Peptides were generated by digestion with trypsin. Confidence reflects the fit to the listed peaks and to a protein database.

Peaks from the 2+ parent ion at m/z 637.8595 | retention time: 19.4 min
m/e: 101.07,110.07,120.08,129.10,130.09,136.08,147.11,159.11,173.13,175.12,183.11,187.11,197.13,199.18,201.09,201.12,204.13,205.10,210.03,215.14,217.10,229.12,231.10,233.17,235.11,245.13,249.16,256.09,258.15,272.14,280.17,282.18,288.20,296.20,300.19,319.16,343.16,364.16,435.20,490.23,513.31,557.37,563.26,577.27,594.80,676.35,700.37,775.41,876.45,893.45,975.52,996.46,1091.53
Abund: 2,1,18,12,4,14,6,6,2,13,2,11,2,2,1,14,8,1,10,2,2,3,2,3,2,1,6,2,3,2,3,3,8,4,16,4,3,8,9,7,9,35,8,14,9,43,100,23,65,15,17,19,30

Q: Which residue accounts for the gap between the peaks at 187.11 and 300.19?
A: A difference of 113.08 is observed; it matches leucine or isoleucine (L/I), residue mass 113.08.

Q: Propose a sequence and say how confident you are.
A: SVLVTVLQAC(+57.02)GK (prob. 0.99)

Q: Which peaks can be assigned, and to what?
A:
| m/z | ion |
|---|---|
| 101.07 | imm Q |
| 129.10 | y1-H2O |
| 130.09 | y1-NH3 |
| 147.11 | y1 |
| 159.11 | a2 |
| 187.11 | b2 |
| 204.13 | y2 |
| 282.18 | b3-H2O |
| 300.19 | b3 |
| 364.16 | y3 |
| 435.20 | y4 |
| 563.26 | y5 |
| 676.35 | y6 |
| 775.41 | y7 |
| 876.45 | y8 |
| 975.52 | y9 |

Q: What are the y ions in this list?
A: y1, y2, y3, y4, y5, y6, y7, y8 and y9.

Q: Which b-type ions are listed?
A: b2 and b3.

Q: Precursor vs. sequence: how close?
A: Using the theoretical m/z of 637.8605, one obtains an error of -1.5 ppm.